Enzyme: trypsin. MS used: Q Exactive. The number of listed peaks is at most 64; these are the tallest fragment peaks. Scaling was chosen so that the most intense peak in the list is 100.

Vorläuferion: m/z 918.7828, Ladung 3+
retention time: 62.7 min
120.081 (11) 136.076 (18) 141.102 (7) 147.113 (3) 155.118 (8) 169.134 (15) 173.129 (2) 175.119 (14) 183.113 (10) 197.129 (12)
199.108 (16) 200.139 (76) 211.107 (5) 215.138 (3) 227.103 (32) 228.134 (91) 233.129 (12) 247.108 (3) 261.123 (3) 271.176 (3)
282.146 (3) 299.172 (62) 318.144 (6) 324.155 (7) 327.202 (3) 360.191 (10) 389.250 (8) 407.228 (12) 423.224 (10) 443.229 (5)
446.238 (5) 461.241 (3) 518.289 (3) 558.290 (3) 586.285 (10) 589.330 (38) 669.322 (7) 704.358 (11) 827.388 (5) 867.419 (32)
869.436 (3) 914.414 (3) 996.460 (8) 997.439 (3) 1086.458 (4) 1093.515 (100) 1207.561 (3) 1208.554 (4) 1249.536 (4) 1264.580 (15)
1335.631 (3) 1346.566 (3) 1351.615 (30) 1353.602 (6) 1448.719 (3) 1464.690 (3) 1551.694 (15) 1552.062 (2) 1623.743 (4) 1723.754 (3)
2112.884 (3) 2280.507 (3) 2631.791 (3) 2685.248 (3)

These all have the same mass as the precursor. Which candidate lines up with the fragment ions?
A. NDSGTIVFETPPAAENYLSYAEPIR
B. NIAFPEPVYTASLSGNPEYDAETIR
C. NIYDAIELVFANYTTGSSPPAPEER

B = NIAFPEPVYTASLSGNPEYDAETIR.

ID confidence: 0.99
Peak annotations:
175.12,y1 +R
389.25,y3 +TI
518.29,y4 +E
589.33,y5 +A
704.36,y6 +D
867.42,y7 +Y
996.46,y8 +E
1093.52,y9 +P
1207.56,y10 +N
1264.58,y11 +G
1351.62,y12 +S
1464.69,y13 +L
228.13,b2 +NI
299.17,b3 +A
446.24,b4 +F
211.11,b2-NH3
282.15,b3-NH3
200.14,a2
271.18,a3
169.13,int(PV-CO)
197.13,int(PV)
199.11,int(PE-CO)
215.14,int(TI)
227.10,int(PE)
324.16,int(PEP)
360.19,int(PVY)
423.22,int(PEPV)
461.24,int(PVYT)
586.29,int(PEPVY)
120.08,imm. F
136.08,imm. Y
1208.55,y10 isotope